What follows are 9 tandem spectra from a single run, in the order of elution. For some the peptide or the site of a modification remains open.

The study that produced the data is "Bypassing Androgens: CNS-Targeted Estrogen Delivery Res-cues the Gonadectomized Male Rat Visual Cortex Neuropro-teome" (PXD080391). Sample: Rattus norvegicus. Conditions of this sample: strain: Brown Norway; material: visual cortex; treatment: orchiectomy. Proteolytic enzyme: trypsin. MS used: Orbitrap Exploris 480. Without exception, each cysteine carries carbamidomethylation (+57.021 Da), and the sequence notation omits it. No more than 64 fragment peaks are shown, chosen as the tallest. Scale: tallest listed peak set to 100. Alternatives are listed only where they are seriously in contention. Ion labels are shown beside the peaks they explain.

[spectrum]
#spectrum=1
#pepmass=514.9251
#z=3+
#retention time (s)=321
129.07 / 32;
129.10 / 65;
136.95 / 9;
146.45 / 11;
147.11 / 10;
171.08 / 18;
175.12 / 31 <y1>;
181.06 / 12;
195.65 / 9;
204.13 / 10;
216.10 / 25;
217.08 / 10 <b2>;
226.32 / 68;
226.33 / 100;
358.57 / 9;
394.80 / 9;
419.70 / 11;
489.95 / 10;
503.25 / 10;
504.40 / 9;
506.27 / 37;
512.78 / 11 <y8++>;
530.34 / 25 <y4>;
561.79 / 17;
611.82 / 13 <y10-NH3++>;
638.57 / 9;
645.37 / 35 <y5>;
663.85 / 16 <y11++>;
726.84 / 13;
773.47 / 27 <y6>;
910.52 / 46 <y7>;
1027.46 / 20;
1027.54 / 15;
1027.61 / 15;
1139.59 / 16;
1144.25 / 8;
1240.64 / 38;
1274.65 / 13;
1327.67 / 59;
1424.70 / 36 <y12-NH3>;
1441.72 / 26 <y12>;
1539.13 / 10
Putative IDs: {"TN(deam)STNNHKDKNLR": "60%", "TNSTN(deam)NHKDKNLR": "35%"}

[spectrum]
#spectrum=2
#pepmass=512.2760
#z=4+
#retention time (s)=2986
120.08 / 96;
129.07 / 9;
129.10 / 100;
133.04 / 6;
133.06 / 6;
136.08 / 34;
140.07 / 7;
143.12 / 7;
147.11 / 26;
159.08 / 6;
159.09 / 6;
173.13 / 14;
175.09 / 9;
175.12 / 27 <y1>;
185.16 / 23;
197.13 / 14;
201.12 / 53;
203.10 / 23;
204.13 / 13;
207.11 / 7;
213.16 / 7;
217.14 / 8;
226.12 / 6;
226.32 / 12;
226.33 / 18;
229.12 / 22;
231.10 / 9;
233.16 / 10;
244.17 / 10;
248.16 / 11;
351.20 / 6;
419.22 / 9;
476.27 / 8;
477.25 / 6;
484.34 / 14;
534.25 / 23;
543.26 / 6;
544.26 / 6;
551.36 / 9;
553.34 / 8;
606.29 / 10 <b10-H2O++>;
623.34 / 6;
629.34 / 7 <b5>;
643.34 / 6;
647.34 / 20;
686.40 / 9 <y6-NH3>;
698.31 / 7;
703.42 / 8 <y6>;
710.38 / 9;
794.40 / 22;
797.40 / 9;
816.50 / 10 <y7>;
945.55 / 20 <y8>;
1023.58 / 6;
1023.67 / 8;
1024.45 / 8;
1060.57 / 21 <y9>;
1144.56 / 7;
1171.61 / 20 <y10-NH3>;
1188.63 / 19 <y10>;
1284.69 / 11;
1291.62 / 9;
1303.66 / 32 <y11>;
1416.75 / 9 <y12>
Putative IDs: {"LKQQMLDQDELLASTRR at M+1": "99%"}

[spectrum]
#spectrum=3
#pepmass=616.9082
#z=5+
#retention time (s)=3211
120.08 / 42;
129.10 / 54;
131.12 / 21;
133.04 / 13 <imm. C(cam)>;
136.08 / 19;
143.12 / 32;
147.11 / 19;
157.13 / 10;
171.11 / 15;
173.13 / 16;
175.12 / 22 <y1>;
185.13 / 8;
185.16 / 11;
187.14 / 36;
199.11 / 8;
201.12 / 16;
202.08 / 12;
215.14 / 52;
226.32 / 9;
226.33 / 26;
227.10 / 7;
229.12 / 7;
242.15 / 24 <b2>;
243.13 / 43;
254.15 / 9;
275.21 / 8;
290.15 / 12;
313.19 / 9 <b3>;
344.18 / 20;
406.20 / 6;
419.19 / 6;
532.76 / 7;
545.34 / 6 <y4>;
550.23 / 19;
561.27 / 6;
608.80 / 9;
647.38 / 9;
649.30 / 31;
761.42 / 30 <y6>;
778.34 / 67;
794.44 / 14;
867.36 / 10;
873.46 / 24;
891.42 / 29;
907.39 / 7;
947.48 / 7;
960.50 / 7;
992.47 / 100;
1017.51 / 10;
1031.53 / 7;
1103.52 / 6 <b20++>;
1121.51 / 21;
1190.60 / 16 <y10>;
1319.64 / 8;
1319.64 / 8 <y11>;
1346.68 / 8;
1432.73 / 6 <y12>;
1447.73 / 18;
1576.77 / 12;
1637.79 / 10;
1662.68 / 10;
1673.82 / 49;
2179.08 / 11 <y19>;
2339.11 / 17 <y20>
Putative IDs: {"LQAVESLCSAQHSHVIESNDLSEEKIR at M+1": "90%"}

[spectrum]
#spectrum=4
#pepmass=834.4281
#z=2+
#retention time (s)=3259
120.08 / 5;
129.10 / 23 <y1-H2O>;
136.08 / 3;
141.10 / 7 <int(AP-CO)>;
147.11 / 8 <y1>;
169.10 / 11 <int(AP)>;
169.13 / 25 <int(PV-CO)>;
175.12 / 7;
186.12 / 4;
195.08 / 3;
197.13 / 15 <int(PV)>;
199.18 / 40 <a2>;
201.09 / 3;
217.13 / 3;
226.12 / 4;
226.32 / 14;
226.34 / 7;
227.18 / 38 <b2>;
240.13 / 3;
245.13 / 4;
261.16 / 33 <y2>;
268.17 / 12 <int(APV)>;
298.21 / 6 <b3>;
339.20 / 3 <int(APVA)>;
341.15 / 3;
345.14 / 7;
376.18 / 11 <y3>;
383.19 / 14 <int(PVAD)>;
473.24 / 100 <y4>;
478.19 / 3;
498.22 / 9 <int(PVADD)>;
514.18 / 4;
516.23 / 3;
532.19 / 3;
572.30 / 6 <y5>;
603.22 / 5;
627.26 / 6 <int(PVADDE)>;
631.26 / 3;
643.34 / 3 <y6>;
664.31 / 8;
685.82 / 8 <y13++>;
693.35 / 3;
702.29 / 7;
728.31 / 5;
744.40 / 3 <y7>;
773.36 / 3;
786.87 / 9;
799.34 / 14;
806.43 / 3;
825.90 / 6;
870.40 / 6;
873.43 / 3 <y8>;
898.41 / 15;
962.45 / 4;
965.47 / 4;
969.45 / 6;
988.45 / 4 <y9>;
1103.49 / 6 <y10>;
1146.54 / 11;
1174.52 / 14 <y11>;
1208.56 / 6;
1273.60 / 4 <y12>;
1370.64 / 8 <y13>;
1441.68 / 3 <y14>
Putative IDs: {"LIAPVADDETAVPN(deam)NK": "95%"}

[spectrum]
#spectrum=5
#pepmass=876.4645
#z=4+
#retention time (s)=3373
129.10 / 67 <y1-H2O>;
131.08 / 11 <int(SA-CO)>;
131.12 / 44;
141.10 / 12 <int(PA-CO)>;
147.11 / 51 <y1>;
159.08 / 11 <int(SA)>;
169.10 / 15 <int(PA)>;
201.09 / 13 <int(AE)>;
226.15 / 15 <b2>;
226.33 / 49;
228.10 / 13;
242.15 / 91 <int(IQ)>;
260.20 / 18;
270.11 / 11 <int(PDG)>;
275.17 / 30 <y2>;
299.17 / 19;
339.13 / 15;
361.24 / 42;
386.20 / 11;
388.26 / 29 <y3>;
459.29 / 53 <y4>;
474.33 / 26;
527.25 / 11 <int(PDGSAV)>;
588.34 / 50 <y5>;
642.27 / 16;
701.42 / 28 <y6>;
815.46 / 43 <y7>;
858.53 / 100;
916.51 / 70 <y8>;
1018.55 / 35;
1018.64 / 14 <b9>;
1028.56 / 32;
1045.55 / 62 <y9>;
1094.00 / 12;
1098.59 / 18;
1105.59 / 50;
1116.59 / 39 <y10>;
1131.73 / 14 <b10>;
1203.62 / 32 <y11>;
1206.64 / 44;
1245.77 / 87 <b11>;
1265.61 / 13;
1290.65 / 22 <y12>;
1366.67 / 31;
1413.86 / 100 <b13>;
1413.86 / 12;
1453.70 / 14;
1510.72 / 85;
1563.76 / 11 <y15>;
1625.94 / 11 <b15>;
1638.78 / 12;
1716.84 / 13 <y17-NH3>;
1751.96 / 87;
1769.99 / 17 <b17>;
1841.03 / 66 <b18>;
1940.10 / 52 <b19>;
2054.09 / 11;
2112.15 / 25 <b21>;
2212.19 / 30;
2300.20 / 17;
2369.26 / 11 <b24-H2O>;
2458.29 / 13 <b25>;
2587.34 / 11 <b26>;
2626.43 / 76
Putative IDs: {"PKKKPTPIQLNPAPDGSAVN(deam)GTSSAETNLEALQK": "90%"}

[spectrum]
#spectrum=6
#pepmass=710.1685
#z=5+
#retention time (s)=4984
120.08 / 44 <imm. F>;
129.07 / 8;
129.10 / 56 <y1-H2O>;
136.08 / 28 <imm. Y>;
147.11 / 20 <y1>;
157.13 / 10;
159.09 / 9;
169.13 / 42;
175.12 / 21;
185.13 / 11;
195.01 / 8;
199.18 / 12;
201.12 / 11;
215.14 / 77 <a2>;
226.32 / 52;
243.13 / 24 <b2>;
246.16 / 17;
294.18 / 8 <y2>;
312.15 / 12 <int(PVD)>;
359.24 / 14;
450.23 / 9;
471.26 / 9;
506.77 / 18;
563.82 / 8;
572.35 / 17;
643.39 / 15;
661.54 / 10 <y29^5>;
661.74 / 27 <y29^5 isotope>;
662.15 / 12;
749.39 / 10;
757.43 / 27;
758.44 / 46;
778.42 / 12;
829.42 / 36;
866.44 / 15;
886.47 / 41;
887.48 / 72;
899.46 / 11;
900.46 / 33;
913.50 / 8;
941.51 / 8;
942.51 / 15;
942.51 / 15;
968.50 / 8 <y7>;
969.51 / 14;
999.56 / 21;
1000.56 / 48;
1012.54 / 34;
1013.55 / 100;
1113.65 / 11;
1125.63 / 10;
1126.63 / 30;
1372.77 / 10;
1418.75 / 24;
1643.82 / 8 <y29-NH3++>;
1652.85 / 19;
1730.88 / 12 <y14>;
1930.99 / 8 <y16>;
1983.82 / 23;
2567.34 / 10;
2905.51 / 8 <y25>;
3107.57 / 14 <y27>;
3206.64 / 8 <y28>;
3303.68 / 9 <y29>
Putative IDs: {"EIPVDSPELKEALGHSIAQLNAQHNHIFYFK at M+1": "85%"}

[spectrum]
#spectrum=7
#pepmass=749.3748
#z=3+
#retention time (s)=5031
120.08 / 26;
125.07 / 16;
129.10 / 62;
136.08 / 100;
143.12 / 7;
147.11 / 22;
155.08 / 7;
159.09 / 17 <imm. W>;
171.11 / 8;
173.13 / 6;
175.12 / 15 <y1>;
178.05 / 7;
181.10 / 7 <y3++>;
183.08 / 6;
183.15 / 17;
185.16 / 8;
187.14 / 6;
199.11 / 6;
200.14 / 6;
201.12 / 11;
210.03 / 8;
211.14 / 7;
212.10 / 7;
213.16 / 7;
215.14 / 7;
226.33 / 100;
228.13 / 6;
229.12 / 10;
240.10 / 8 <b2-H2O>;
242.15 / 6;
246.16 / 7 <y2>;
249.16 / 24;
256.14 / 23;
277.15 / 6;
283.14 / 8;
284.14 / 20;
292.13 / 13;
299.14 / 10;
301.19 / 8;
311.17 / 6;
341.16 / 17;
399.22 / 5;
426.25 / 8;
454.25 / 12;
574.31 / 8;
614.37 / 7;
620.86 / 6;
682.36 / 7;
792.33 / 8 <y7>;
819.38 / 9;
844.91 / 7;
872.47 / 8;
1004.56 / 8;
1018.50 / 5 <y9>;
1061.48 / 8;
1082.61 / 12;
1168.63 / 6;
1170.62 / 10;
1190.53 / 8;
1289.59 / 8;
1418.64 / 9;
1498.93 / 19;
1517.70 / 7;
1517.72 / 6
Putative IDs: {"EQEVLQGWKELLAACEDAR at M+1": "45%"}

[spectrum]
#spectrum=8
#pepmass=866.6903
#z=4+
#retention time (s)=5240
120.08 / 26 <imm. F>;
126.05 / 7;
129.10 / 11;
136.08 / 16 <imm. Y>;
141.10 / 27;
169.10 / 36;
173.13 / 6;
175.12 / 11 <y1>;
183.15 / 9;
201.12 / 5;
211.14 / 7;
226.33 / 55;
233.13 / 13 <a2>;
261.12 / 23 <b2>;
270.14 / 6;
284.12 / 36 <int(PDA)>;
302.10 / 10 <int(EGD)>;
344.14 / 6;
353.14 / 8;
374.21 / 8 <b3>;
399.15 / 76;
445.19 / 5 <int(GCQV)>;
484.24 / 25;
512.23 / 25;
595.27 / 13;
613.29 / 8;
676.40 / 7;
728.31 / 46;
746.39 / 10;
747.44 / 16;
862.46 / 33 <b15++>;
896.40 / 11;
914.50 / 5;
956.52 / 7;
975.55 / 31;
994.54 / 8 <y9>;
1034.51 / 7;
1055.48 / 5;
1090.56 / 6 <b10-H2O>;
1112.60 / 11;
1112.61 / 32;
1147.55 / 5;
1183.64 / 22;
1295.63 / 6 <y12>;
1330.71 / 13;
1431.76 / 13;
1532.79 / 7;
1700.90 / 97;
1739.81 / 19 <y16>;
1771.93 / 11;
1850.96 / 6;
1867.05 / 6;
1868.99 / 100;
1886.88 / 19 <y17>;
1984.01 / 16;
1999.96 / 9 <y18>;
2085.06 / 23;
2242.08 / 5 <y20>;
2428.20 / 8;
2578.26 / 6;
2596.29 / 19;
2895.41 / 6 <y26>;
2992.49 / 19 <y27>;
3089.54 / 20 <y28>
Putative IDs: {"YPIPPPDAKELELLFGCQVEGDAAETPPRPR at M+1": "90%"}

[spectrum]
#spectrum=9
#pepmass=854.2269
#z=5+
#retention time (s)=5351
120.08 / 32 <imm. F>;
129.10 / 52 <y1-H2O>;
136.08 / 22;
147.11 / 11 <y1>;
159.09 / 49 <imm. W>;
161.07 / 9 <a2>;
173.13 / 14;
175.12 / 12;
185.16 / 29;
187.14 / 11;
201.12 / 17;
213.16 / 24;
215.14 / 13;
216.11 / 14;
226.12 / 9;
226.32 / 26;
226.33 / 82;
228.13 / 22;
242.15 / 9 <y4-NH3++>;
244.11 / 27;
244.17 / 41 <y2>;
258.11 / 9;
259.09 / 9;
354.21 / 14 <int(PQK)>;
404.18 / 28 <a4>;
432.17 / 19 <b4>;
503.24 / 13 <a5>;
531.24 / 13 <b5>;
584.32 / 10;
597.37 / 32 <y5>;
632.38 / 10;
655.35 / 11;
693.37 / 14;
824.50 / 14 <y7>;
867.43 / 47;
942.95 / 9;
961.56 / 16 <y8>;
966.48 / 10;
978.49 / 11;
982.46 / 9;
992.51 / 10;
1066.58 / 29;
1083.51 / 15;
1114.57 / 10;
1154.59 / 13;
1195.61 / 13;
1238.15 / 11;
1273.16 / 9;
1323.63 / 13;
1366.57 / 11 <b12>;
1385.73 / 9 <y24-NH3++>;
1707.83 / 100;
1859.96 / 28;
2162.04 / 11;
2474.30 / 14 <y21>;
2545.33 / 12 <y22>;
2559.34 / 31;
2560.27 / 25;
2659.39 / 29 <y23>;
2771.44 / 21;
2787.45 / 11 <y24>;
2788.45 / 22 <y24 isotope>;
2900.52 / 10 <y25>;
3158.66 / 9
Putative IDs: {"GMGWVQFSSQEELQNALQEEHHIIDGVEIHVQPQKPK at M+1": "85%"}